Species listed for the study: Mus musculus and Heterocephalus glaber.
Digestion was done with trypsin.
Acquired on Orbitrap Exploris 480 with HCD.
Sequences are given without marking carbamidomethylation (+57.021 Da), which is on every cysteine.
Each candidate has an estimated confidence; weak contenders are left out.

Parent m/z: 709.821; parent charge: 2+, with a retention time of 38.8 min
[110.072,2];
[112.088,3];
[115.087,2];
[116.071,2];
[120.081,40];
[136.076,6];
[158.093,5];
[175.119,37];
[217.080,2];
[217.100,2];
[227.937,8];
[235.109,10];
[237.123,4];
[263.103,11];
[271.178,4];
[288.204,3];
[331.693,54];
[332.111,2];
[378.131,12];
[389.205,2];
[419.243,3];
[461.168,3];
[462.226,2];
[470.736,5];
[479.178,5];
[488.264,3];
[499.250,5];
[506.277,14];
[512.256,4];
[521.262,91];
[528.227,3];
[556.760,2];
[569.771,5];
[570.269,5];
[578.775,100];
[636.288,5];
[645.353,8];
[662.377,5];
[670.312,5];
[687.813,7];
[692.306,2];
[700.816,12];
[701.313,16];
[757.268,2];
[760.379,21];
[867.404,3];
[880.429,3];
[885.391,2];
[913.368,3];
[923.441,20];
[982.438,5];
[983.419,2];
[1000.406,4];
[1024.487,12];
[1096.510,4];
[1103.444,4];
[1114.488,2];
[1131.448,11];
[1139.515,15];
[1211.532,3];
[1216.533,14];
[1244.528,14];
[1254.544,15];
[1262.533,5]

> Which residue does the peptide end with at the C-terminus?
Residue: arginine (R).

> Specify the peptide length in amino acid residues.
Residues: 11.

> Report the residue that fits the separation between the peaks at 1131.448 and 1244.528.
It works out to 113.080, which fits leucine or isoleucine (L/I) (residue mass 113.084).

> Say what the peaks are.
112.088 → immonium R-NH3
120.081 → immonium F
136.076 → immonium Y
158.093 → y1-NH3
175.119 → y1
217.080 → internal DT
235.109 → a2
263.103 → b2
271.178 → y2-NH3
288.204 → y2
331.693 → y5++
332.111 → internal DDT
378.131 → b3
389.205 → y6++
419.243 → y3
461.168 → b4-H2O
462.226 → y7-NH3++
470.736 → y7++
479.178 → b4
488.264 → y4-H2O
506.277 → y4
512.256 → y8-H2O++
521.262 → y8++
569.771 → y9-H2O++
570.269 → y9-H2O++ M+1
578.775 → y9++
636.288 → y10++
645.353 → y5-NH3
662.377 → y5
700.816 → prec-H2O++
701.313 → prec-NH3++
757.268 → b6
760.379 → y6-NH3
913.368 → b7
923.441 → y7-NH3
1000.406 → b8
1024.487 → y8-NH3
1103.444 → a9
1131.448 → b9
1139.515 → y9-NH3
1216.533 → a10
1244.528 → b10
1254.544 → y10-NH3

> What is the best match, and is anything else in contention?
#1 FDDTYDRSMLR (confident, 99%)

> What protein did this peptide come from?
Carbonic anhydrase 3 (Ca3, P16015, Mus musculus), residues 70 to 80 (shared; other genes: 2).

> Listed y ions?
y1, y2, y3, y4, y5, y6, y7, y8, y9 and y10.